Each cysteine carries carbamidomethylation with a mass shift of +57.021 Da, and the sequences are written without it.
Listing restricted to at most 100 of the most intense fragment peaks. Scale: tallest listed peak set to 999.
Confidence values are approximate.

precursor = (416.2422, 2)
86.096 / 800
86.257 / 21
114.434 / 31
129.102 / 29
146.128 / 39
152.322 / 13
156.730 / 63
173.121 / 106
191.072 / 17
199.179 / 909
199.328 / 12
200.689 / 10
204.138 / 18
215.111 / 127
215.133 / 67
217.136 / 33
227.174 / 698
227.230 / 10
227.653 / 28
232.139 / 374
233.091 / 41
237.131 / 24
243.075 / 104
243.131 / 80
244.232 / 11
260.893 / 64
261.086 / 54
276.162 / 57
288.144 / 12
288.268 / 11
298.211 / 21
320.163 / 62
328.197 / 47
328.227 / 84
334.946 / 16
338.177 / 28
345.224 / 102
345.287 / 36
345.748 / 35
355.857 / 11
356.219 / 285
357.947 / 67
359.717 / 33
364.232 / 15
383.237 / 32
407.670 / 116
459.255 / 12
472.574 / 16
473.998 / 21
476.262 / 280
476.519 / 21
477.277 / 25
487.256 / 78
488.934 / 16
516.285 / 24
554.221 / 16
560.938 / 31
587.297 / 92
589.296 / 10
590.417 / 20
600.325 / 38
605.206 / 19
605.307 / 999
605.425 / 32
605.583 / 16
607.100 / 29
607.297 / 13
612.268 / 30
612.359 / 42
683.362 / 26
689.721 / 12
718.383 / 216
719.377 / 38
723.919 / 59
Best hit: LLEMIGR (0.98)
Modified residues: none; Intensity explained: 72%; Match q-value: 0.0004; Protein match: 26S proteasome non-ATPase regulatory subunit 4 homolog (L484_026664, W9T0R3); Location: 124-130
What each peak is: 605.31 -> y5, 199.18 -> a2, 86.10 -> Imm-L/I, 227.17 -> b2, 232.14 -> y2, 356.22 -> b3, 476.26 -> y4, 718.38 -> y6, 215.11 -> y2-NH3, 345.22 -> y3, 587.30 -> y5-H2O, 243.13 -> LE internal, 487.26 -> b4, 328.20 -> y3-NH3

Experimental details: The specimen is from Morus alba. Sample conditions: material: suspension culture cells; extract: total protein, phenol extraction, tryptic digest. Enzyme: trypsin. Fragment spectra were generated by CID and measured on 6550 iFunnel Q-TOF LC/MS.